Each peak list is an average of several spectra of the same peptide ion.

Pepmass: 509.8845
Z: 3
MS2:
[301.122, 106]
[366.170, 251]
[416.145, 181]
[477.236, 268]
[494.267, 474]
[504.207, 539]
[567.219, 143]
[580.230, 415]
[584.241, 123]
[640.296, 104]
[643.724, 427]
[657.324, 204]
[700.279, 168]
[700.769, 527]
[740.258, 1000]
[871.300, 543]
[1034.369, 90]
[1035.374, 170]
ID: KIDHYMC(cam)SDC(cam)AK
Posterior probability: 99%
Also possible: none close
Modified residues: carbamidomethylation on C7 and carbamidomethylation on C10
Elemental formula: C62H98N18O21S3
Monoisotopic mass: 1526.6316 Da
Bond coverage: 6 of 11
Order not shown by the fragments: D3-H4, S8-K12
Fragment ions:
- internal HY, 301.122
- internal IDH, 366.170
- internal DHY, 416.145
- b4-NH3, 477.236
- b4, 494.267
- prec-NH3+++, 504.207
- b9-NH3++, 567.219
- y5, 580.230
- b5-NH3, 640.296
- y10++, 643.724
- b5, 657.324
- y11++, 700.279
- y6, 740.258
- y7, 871.300
- y8, 1034.369

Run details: The sample was prepared from Zea mays. The fragments were produced by CID.